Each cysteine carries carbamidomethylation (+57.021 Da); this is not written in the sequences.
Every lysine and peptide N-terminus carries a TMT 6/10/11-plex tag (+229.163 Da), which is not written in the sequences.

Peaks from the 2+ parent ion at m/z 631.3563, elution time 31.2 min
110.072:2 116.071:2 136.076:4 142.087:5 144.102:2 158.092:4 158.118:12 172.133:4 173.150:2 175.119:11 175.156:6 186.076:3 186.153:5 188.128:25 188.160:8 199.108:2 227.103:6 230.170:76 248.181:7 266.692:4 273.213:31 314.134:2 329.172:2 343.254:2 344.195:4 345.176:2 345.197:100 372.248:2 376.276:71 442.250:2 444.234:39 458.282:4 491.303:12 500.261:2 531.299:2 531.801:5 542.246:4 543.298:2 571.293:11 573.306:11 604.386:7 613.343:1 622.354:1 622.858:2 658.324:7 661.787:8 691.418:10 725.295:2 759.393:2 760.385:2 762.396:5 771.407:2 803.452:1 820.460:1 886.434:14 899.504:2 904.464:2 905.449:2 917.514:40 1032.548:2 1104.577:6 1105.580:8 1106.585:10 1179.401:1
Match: DPESLDK 99%
Precursor mass error: +1.0 ppm
Share of listed intensity explained: 59%
Order not shown by the fragments: none
Peaks accounted for:
110.072 2 unknown
116.071 2 unknown
136.076 4 unknown
142.087 5 unknown
144.102 2 unknown
158.092 4 unknown
158.118 12 unknown
172.133 4 unknown
173.150 2 unknown
175.119 11 unknown
175.156 6 unknown
186.076 3 unknown
186.153 5 unknown
188.128 25 unknown
188.160 8 unknown
199.108 2 int PE-28
227.103 6 int PE
230.170 76 intact tag
248.181 7 unknown
266.692 4 unknown
273.213 31 unknown
314.134 2 int PES
329.172 2 unknown
343.254 2 unknown
344.195 4 unknown
345.176 2 unknown
345.197 100 b1
372.248 2 unknown
376.276 71 y1
442.250 2 b2
444.234 39 unknown
458.282 4 unknown
491.303 12 y2
500.261 2 unknown
531.299 2 unknown
531.801 5 unknown
542.246 4 int PESLD
543.298 2 a3
571.293 11 b3
573.306 11 unknown
604.386 7 y3
613.343 1 unknown
622.354 1 prec-18^2
622.858 2 prec-18^2+i
658.324 7 b4
661.787 8 unknown
691.418 10 y4
725.295 2 unknown
759.393 2 unknown
760.385 2 unknown
762.396 5 unknown
771.407 2 b5
803.452 1 unknown
820.460 1 y5
886.434 14 b6
899.504 2 y6-18
904.464 2 unknown
905.449 2 unknown
917.514 40 y6
1032.548 2 unknown
1104.577 6 unknown
1105.580 8 unknown
1106.585 10 unknown
1179.401 1 unknown

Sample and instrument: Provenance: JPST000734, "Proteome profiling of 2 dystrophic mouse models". Sample source (organism): Mus musculus. Digestion: trypsin. MS2 spectra: HCD, acquired on Q Exactive.